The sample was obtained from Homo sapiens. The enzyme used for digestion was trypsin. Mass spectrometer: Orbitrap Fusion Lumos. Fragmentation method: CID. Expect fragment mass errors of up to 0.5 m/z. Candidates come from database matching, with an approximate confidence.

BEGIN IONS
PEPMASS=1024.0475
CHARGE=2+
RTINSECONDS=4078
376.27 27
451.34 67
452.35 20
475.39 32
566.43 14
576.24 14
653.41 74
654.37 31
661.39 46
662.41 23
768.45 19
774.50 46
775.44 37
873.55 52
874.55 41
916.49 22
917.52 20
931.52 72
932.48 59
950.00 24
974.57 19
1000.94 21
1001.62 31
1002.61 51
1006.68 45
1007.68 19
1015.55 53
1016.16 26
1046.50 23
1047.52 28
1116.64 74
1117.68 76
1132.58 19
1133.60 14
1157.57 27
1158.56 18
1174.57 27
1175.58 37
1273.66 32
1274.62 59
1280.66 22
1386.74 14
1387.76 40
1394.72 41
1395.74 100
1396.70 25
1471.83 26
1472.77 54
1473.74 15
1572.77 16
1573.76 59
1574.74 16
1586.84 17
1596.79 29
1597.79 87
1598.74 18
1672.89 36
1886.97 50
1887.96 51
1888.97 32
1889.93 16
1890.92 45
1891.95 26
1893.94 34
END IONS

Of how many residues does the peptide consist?
13 residues long.

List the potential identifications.
[+304.2071]-AVGEIVQDYDSDK[+304.2071]
P(correct): 99%
Not ruled out: none

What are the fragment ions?
y1 451.34
y2 566.43
y3 653.41
y4 768.45
y5 931.52
y6 1046.50
y7 1174.57
y8 1273.66
y9 1386.74
y11 1572.77
b1 376.27
b2 475.39
b4 661.39
b5 774.50
b6 873.55
b7 1001.62
b8 1116.64
b10 1394.72
b12 1596.79
y7-NH3 1157.57
y1 iso1 452.35
y3 iso1 654.37
b4 iso1 662.41
y7-NH3 iso1 1158.56